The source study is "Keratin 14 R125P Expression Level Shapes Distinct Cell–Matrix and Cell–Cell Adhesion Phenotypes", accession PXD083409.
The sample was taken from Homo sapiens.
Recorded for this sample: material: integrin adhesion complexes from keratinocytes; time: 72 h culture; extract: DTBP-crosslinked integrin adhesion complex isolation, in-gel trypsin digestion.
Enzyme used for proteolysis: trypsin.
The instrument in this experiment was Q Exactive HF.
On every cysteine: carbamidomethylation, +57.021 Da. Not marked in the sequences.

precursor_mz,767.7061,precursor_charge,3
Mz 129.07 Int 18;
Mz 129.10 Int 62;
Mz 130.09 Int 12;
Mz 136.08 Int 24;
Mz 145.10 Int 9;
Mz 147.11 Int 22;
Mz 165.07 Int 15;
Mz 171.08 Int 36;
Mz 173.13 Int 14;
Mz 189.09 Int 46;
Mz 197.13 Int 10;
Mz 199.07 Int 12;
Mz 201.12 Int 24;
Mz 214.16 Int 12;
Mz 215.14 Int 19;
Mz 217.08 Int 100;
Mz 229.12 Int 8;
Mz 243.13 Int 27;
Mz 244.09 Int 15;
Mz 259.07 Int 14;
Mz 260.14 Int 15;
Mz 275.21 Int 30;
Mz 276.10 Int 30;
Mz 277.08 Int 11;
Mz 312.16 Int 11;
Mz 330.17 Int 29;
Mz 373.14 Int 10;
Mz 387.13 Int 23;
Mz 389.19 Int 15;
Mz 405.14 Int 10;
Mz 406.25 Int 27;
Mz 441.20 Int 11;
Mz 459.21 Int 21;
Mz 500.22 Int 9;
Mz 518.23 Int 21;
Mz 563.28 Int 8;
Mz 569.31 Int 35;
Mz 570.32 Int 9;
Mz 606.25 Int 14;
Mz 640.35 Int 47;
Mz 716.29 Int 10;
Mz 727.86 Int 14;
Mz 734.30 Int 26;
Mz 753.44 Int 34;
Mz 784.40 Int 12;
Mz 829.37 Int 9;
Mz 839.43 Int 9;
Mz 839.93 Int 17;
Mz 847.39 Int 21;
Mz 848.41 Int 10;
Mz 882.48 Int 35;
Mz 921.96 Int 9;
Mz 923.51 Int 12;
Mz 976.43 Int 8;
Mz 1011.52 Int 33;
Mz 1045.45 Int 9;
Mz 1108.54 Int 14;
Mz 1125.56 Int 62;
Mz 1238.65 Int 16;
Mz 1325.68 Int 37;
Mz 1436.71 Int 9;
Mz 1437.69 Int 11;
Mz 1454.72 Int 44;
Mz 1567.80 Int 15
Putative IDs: {"TDLEM[+15.9949]QIESLNEELAYMKK": 0.99}
Elemental formula: C98H161N23O36S2 | Theoretical neutral mass: 2300.0916 Da | Bonds covered: 17 of 18
Peak identities: 129.10 y1-H2O+, 130.09 y1-NH3+, 136.08 immonium Y, 147.11 y1+, 173.13 int(SL-CO), 189.09 a2+, 199.07 b2-H2O+, 201.12 int(SL), 215.14 int(LE-CO), 217.08 b2+, 229.12 int(DL), 243.13 int(LE), 244.09 int(NE), 260.14 int(MK), 275.21 y2+, 276.10 int(M[+15.9949]Q), 312.16 b3-H2O+, 330.17 b3+, 373.14 int(NEE), 387.13 int(EM[+15.9949]Q-H2O), 389.19 int(M[+15.9949]QI), 405.14 int(EM[+15.9949]Q), 406.25 y3+, 441.20 b4-H2O+, 459.21 b4+, 518.23 int(LEM[+15.9949]Q), 563.28 y9++, 569.31 y4+, 606.25 b5+, 640.35 y5+, 716.29 b6-H2O+, 727.86 y12++, 734.30 b6+, 753.44 y6+, 784.40 y13++, 829.37 b7-H2O+, 839.43 y14-H2O++, 839.93 y14-NH3++, 847.39 b7+, 882.48 y7+, 921.96 y15++, 976.43 b8+, 1011.52 y8+, 1045.45 b9-H2O+, 1108.54 y9-NH3+, 1125.56 y9+, 1238.65 y10+, 1325.68 y11+, 1436.71 y12-H2O+, 1437.69 y12-NH3+, 1454.72 y12+, 1567.80 y13+